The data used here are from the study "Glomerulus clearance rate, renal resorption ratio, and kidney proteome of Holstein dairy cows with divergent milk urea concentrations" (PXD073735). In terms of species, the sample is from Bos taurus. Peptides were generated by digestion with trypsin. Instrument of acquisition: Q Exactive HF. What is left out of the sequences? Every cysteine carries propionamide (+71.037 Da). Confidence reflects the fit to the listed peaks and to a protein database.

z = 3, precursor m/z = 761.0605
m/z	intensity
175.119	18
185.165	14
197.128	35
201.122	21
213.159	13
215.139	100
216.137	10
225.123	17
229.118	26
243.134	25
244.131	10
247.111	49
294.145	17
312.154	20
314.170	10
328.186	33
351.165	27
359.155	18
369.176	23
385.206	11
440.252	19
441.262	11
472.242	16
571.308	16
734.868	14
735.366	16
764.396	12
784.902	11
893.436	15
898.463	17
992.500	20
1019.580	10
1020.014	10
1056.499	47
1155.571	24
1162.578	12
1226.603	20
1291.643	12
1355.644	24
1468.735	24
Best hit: ELSGVDLVIEAVYEDM(ox)NLKK
Probability: 90%
Next best: n/a
PTMs: oxidation on M16
Chemical formula: C100H165N23O35S
Calculated mass: 2280.1559 Da
Precursor error: +1.6 ppm
Backbone bonds with an ion: 9 of 19
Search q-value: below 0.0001
Organism: Bos taurus
Observed mass: 2280.160 Da
Order taken from the database: E1-L2, S3-V5, D6-V8, D15-K20
Explained peaks:
185.165  int. LV-CO
201.122  int. LS
213.159  int. LV
215.139  a2
225.123  b2-H2O
229.118  int. DL
243.134  b2
244.131  int. SGV
312.154  b3-H2O
314.170  int. IEA
328.186  int. VDL
359.155  int. SGVD
369.176  b4-H2O
385.206  int. GVDL
734.868  y12++
735.366  y12++ isotope
764.396  y6
893.436  y7
898.463  y15++
992.500  y8-CH4SO
1020.014  y18++
1056.499  y8
1155.571  y9
1226.603  y10
1291.643  y11-CH4SO
1355.644  y11
1468.735  y12